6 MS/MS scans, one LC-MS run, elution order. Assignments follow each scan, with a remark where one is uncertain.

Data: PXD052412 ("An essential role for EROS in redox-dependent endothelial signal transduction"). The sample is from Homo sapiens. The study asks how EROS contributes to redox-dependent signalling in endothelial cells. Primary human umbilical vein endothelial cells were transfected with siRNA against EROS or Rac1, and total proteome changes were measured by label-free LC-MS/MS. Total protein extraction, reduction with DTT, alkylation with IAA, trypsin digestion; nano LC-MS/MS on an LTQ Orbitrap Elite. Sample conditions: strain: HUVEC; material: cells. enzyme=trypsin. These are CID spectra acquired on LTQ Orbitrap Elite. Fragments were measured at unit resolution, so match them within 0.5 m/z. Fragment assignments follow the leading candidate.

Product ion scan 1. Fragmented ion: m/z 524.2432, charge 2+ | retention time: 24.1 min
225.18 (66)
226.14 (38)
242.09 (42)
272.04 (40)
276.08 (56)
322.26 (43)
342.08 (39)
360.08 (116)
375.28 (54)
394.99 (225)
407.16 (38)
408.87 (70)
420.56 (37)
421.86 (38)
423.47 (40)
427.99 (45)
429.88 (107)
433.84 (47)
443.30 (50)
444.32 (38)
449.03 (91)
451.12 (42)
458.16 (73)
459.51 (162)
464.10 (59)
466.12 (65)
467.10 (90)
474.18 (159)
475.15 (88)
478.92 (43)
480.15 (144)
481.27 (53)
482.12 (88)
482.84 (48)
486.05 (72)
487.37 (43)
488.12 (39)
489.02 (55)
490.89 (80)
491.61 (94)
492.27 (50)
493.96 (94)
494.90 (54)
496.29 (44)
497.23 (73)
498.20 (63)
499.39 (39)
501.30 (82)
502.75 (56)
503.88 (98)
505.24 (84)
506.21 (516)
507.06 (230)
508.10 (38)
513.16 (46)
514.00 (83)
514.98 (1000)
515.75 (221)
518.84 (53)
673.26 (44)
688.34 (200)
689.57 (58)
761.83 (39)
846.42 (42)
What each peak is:
| m/z | ion |
|---|---|
| 272.04 | y2 |
| 375.28 | y3 |
| 474.18 | y4 |
| 688.34 | y6 |
| 360.08 | b3 |
| 673.26 | b6 |
| 342.08 | b3-H2O |
| 514.98 | p-H2O²⁺ |
Best candidate: MMPVDVCPR (90%)
Taxon: Homo sapiens

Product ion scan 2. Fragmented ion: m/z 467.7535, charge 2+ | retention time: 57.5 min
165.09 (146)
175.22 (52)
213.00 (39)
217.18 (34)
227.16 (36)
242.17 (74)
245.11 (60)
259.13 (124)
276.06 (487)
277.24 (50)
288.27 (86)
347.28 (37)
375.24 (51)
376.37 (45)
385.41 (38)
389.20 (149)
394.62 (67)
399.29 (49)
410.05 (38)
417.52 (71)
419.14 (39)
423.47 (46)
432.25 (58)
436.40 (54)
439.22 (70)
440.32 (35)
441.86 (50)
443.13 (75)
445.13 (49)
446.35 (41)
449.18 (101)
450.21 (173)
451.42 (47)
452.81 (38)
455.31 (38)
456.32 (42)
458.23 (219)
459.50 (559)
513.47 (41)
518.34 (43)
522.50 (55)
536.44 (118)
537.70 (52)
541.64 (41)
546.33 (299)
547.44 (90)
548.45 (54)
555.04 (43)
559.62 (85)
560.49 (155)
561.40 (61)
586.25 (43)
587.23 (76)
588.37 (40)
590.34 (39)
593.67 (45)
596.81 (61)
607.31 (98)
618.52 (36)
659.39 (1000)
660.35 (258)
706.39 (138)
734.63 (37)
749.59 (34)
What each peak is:
| m/z | ion |
|---|---|
| 175.22 | y1 |
| 288.27 | y2 |
| 546.33 | y4 |
| 659.39 | y5 |
| 276.06 | b2 |
| 389.20 | b3 |
| 518.34 | b4 |
| 399.29 | y3-H2O |
| 259.13 | b2-NH3 |
| 547.44 | y4 isotope |
| 660.35 | y5 isotope |
Best candidate: FQLEELR (85%); or something else (15%)
Formula: C42H67N11O13
Calculated mass: 933.4920 Da
Error: +0.5 ppm
Taxon: Homo sapiens
Residues whose order the peaks leave open: F1-Q2

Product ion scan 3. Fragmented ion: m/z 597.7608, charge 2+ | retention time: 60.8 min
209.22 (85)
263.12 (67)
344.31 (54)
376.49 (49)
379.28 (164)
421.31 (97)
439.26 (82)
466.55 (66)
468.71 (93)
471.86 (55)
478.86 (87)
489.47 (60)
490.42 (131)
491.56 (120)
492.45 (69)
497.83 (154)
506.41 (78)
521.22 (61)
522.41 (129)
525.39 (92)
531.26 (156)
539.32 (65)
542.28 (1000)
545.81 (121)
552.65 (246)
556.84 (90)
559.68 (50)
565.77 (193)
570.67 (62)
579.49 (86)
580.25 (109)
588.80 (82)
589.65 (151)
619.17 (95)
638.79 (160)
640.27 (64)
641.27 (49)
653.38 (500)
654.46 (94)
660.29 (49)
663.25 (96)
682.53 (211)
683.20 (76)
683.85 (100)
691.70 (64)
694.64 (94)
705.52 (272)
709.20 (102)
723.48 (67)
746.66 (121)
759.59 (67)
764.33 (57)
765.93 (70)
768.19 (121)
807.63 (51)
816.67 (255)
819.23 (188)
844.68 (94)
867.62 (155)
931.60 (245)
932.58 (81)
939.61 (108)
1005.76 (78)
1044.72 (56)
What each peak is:
| m/z | ion |
|---|---|
| 490.42 | y4 |
| 653.38 | y5 |
| 542.28 | b5 |
| 705.52 | b6 |
| 588.80 | p-H2O²⁺ |
| 654.46 | y5 isotope |
Best candidate: SEPDLYCDPR (80%); or something else (20%)

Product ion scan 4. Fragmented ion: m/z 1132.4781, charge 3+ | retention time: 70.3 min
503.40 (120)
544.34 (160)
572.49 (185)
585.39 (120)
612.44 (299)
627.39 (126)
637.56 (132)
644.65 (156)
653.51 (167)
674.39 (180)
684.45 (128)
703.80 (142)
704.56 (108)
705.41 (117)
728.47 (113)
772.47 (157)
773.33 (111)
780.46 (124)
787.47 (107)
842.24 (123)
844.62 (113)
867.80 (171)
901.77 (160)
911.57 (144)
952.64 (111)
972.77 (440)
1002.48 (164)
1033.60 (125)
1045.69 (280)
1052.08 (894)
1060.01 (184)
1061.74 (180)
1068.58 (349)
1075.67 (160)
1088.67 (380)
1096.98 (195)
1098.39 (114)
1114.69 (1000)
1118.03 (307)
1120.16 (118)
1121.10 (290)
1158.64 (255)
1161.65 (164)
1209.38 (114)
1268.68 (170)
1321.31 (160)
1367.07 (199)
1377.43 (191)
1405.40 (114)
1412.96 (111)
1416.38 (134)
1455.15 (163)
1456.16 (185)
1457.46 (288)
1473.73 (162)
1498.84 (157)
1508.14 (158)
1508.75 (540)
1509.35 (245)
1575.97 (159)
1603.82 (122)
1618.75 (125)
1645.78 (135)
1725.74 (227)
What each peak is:
| m/z | ion |
|---|---|
| 911.57 | y17²⁺ |
| 1118.03 | y21²⁺ |
| 972.77 | y28³⁺ |
| 1508.75 | y29²⁺ |
| 1645.78 | b16 |
| 1052.08 | y30³⁺ or y20-H2O²⁺ |
Best candidate: IEHTYTGGVDSDLGEAMSDCDPDGPLMCHTTK (90%)
Taxon: Homo sapiens

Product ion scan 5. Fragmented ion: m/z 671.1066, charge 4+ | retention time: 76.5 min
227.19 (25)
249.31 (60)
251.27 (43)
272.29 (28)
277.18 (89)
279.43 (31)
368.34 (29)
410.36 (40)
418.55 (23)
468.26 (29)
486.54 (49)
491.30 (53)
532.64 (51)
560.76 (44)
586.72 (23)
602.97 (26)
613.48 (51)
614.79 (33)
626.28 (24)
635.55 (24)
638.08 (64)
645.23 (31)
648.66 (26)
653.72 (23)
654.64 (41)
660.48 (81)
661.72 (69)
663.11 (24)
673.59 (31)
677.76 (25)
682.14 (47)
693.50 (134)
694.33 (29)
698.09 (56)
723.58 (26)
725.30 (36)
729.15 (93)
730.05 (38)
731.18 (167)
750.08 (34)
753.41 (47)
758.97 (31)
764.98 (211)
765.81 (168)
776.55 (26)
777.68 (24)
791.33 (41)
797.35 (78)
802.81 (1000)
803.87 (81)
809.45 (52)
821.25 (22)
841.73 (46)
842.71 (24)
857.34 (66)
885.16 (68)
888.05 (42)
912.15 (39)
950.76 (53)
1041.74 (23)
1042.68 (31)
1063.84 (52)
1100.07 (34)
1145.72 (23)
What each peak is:
| m/z | ion |
|---|---|
| 888.05 | y15²⁺ |
| 1145.72 | y20²⁺ |
| 660.48 | b13²⁺ |
| 729.15 | b14²⁺ |
| 802.81 | y13²⁺ or b15²⁺ |
Best candidate: SSCNALPFSIGKNHFLLLRFSSSR (40%); or something else (60%)

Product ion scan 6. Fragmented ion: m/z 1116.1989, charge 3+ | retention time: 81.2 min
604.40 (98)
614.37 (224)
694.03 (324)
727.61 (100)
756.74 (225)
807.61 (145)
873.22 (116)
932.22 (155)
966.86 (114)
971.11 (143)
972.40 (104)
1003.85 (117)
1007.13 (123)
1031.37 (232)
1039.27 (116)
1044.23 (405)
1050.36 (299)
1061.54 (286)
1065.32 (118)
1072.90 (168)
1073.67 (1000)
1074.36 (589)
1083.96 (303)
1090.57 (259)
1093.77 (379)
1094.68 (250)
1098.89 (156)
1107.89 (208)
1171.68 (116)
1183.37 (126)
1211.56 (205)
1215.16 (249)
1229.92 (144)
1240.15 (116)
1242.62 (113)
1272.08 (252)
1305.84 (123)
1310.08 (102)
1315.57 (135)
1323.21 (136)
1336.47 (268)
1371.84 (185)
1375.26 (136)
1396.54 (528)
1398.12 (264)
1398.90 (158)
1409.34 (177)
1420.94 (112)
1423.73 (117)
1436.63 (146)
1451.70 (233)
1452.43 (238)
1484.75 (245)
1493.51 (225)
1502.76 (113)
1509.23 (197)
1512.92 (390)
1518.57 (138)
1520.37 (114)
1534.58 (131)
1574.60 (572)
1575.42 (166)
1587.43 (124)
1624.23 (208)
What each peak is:
| m/z | ion |
|---|---|
| 614.37 | y10²⁺ |
| 1272.08 | y23²⁺ |
| 1436.63 | y27²⁺ |
| 1493.51 | y29²⁺ |
| 1574.60 | y30²⁺ |
| 1050.36 | y30³⁺ |
| 1624.23 | y31²⁺ |
| 604.40 | b7 |
| 1211.56 | b25²⁺ |
| 1396.54 | b28²⁺ |
| 1512.92 | b30²⁺ |
| 1323.21 | b27-H2O²⁺ |
Best candidate: VVYGGGAAEISCALAVSQEADKCPTLEQYAM[+15.9949]R (90%)
Taxon: Homo sapiens